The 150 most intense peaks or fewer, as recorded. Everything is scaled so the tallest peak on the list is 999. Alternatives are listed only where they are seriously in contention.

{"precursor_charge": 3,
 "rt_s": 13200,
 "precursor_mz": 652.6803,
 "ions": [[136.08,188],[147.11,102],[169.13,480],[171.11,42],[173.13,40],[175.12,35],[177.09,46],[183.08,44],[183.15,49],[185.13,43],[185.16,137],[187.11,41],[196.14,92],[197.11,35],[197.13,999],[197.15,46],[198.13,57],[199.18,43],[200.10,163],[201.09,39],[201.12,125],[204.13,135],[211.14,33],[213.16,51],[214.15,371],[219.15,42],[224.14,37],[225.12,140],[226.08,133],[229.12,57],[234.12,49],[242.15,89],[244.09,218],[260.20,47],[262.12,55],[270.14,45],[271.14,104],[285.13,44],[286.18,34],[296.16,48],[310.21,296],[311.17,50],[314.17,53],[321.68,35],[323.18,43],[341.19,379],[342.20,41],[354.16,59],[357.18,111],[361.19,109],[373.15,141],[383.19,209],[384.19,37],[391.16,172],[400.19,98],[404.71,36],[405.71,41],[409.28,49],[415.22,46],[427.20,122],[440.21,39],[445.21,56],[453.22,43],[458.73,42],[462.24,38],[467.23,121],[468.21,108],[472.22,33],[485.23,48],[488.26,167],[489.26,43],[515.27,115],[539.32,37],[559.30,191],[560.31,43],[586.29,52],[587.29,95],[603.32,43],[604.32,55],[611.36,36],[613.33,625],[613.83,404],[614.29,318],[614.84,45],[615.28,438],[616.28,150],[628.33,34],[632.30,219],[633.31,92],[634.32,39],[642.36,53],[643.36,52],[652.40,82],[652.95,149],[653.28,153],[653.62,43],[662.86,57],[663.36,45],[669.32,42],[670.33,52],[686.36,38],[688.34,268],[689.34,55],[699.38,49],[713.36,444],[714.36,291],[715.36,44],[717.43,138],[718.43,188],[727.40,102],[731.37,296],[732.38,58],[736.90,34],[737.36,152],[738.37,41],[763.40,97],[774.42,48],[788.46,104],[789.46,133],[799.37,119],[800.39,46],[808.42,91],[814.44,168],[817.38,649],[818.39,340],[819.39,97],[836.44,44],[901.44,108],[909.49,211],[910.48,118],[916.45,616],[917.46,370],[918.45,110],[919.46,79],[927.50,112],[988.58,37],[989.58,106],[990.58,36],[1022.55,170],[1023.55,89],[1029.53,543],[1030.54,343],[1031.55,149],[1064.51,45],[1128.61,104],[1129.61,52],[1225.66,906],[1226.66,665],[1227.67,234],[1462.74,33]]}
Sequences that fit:
#1 QIENFVPVLVEEAFHGK (prob. 99%)
Mods: none
Calculated mass: 1955.0153 Da
Protein: Protein flightless-1 homolog (FLII, Q13045)
Measured neutral mass: 1955.019 Da
Order taken from the database: Q1-I2, E3-N4
Ion assignments: 147.11 (y1) | 169.13 (int VP-CO) | 183.08 (int EA-H2O) | 185.16 (int VL-CO) | 187.11 (y2-NH3) | 197.13 (int VP) | 198.13 (int VP isotope) | 201.09 (int EA) | 201.12 (int VE-CO) | 204.13 (y2) | 213.16 (int VL) | 214.15 (a2) | 224.14 (b2-H2O) | 225.12 (b2-NH3) | 226.08 (int EN-H2O) | 229.12 (int VE) | 234.12 (int NF-CO) | 242.15 (b2) | 244.09 (int EN) | 262.12 (int NF) | 285.13 (int FH) | 310.21 (int PVL) | 323.18 (y3-H2O) | 341.19 (y3) | 342.20 (y3 isotope) | 354.16 (b3-NH3) | 361.19 (int NFV) | 373.15 (int ENF-H2O) | 391.16 (int ENF) | 400.19 (y7-H2O(2+)) | 409.28 (int VPVL) | 458.73 (y8(2+)) | 467.23 (b4-H2O) | 468.21 (b4-NH3) | 485.23 (b4) | 488.26 (y4) | 489.26 (y4 isotope) | 515.27 (y9(2+)) | 559.30 (y5) | 560.31 (y5 isotope) | 613.33 (y11(2+)) | 613.83 (y11(2+) isotope) | 614.29 (b5-H2O) | 615.28 (b5-NH3) | 616.28 (b5-NH3 isotope) | 632.30 (b5) | 633.31 (b5 isotope) | 634.32 (b5 2nd isotope) | 662.86 (y12(2+)) | 670.33 (y6-H2O) | 688.34 (y6) | 689.34 (y6 isotope) | 713.36 (b6-H2O) | 731.37 (b6) | 799.37 (y7-H2O) | 817.38 (y7) | 818.39 (y7 isotope) | 819.39 (y7 2nd isotope) | 909.49 (b8-H2O) | 916.45 (y8) | 917.46 (y8 isotope) | 918.45 (y8 2nd isotope) | 919.46 (y8 3rd isotope) | 927.50 (b8) | 1029.53 (y9) | 1030.54 (y9 isotope) | 1031.55 (y9 2nd isotope) | 1128.61 (y10) | 1129.61 (y10 isotope) | 1225.66 (y11) | 1226.66 (y11 isotope) | 1227.67 (y11 2nd isotope)

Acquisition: Sample source (organism): Homo sapiens. The spectra were recorded with HCD fragmentation.